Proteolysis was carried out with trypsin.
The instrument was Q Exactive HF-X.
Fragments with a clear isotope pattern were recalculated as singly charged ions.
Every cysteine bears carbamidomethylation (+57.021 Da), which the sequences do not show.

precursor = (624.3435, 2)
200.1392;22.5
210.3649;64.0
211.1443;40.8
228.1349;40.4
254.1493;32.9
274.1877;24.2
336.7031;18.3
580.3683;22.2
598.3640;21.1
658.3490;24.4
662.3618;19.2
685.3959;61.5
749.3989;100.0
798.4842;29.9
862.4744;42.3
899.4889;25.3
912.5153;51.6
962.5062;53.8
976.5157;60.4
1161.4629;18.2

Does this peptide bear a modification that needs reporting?
Yes, as follows: oxidation on M7.

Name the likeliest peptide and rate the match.
ASINLSM[+15.9949]QLVR, 0.99

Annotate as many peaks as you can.
254.1493 b3-18 | 274.1877 y2 | 598.3640 y5-64 | 662.3618 y5 | 685.3959 y6-64 | 749.3989 y6 | 798.4842 y7-64 | 862.4744 y7 | 912.5153 y8-64 | 976.5157 y8

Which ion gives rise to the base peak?
The peak at m/z 749.3989 is the ion y6, which here means the last 6 residues (SMQLVR), charge 1+.

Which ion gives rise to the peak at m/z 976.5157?
mz=976.5157; ion=y8; description=the last 8 residues (NLSMQLVR), charge 1+